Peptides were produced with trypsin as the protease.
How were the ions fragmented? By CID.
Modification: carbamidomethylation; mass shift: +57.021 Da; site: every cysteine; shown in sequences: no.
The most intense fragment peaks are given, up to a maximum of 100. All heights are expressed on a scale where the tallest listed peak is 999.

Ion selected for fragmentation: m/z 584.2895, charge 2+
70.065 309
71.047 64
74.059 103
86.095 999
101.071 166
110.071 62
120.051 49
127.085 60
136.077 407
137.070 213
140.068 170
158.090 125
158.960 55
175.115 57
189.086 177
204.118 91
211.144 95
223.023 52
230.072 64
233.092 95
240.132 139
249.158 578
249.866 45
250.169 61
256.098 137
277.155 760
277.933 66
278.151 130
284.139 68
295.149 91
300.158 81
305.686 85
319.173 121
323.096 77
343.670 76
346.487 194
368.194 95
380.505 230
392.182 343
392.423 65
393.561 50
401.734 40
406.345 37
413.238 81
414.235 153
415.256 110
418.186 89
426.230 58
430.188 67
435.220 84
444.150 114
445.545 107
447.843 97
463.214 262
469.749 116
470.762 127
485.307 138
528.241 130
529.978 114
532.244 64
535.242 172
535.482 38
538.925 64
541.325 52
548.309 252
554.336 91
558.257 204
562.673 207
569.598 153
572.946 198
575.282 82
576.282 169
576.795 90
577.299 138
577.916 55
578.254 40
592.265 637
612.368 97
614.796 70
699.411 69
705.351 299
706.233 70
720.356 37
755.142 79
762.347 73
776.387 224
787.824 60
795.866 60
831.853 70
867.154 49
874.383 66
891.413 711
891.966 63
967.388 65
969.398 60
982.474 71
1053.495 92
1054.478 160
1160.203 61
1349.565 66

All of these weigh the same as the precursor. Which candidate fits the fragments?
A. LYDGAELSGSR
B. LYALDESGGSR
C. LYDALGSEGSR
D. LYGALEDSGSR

C, peptide LYDALGSEGSR. The number of matched b and y ions is 6 for A, 6 for B, 11 for C and 4 for D.

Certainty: 99%
Matched peaks: immonium L/I (86.10); b2 (277.16); y9 (891.41); y6 (592.27); a2 (249.16); immonium Y (136.08); b3 (392.18); y7 (705.35); b4 (463.21); y8 (776.39); y5 (535.24); y10 (1054.48); y1-NH3 (158.09); y3 (319.17); a4 (435.22); precursor-H2O^2 (575.28); y9-NH3 (874.38); b7 (720.36)